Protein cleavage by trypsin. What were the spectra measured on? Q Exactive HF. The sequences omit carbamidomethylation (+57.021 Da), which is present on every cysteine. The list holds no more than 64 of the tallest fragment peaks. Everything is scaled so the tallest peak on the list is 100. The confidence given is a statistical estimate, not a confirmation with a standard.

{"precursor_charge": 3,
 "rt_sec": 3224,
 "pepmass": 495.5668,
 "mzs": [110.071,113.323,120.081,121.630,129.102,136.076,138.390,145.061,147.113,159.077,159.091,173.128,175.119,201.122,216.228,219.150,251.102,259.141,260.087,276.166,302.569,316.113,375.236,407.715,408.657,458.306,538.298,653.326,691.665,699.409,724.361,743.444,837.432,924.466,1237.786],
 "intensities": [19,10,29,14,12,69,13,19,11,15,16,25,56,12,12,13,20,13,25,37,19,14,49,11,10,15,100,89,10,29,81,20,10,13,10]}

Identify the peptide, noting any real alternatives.
SGDEATSLADYVTR
Confidence in the match: 99%

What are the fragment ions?
136.08 is imm(Y); 145.06 is b2; 173.13 is int SL-CO; 175.12 is y1; 201.12 is int SL; 259.14 is y2-NH3; 260.09 is b3; 276.17 is y2; 316.11 is int DEA; 375.24 is y3; 538.30 is y4; 653.33 is y5; 724.36 is y6

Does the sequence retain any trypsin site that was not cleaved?
No missed sites.

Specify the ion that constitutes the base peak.
The ion at m/z 538.298 is y4, corresponding to the last 4 residues (YVTR), charge 1+.

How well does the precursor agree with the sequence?
Against the calculated m/z of 495.5670, the error is -0.3 ppm.